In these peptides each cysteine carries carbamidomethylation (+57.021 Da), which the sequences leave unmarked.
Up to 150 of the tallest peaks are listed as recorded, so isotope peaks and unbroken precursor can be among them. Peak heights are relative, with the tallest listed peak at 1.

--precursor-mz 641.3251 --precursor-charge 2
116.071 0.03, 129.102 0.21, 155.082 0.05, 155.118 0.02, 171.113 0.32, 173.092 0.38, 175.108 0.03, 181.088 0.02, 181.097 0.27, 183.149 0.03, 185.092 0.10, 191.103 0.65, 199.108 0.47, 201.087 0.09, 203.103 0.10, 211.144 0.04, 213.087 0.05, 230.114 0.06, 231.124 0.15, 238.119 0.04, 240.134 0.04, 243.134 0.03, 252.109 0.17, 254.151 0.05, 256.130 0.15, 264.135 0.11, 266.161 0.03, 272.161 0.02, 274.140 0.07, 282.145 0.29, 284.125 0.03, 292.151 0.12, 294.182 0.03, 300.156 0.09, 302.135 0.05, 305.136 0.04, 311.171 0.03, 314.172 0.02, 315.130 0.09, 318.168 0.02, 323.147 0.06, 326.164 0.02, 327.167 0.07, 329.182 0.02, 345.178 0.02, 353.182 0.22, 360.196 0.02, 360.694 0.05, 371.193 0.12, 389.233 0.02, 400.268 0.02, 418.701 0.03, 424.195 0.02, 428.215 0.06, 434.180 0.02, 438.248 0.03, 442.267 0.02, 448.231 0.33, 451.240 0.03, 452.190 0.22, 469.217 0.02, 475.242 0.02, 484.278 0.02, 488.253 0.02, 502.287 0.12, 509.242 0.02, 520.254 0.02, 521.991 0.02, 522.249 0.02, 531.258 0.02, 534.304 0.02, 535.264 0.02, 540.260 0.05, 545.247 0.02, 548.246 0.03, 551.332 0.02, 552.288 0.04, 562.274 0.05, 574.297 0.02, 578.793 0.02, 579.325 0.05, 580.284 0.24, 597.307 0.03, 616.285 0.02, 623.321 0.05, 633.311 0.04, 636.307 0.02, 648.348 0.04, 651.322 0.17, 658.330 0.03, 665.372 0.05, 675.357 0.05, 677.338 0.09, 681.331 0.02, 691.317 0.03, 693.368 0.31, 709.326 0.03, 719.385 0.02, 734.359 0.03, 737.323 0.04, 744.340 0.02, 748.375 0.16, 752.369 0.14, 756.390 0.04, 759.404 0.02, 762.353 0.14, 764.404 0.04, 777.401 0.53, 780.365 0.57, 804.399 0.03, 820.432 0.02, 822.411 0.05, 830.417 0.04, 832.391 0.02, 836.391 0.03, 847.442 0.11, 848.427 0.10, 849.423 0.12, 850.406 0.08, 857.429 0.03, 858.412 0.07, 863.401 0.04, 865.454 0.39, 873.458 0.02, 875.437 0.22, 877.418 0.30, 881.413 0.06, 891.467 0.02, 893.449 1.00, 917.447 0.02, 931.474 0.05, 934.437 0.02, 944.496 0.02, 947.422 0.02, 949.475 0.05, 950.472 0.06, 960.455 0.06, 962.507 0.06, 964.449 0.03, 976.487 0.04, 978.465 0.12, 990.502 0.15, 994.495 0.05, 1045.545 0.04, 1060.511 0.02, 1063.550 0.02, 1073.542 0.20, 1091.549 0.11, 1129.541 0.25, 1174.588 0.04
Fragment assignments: 173.092 a2, 191.103 y2, 201.087 b2, 274.140 y3-H2O, 282.145 int(PTT-H2O), 292.151 y3, 300.156 int(PTT), 311.171 b3-H2O, 314.172 int(AEL), 315.130 int(NAE), 323.147 int(HNA), 326.164 b6 2+, 329.182 b3, 371.193 y4-H2O, 428.215 int(NAEL), 448.231 b4-H2O, 451.240 int(KHNA), 452.190 int(HNAE), 484.278 y5-H2O, 502.287 y5, 552.288 a5, 562.274 b5-H2O, 580.284 b5, 633.311 b6-H2O, 651.322 b6, 752.369 a7, 762.353 b7-H2O, 780.365 b7, 865.454 a8, 875.437 b8-H2O, 893.449 b8, 962.507 a9, 990.502 b9, 1063.550 y10-H2O, 1073.542 b10-H2O, 1091.549 b10, 1174.588 b11-H2O
Top candidate: AEKHNAELPTTA
Probability correct: 95%
Mods: none
Precursor mass error: -0.3 ppm
Explained intensity: 47%
Bond coverage: 8 of 11
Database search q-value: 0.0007
Taxon: Caenorhabditis elegans
Observed mass: 1280.636 Da
Residues the ladder does not order: A1-E2, H4-N5, T11-A12

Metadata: The sample was obtained from Caenorhabditis elegans. Sample details: strain: syp-4::ha(ie29); gfp::cosa-1(meIs8); genotype: HA-tagged SYP-4, GFP-tagged COSA-1; material: meiotic nuclei from germline; time: young adult (48 hours after L1); medium: peptone-enriched nematode growth medium with E. coli OP50; treatment: bait: anti-HA antibody (SYP-4::HA); extract: anti-HA immunoprecipitation, in-gel digestion. The protease used was chymotrypsin.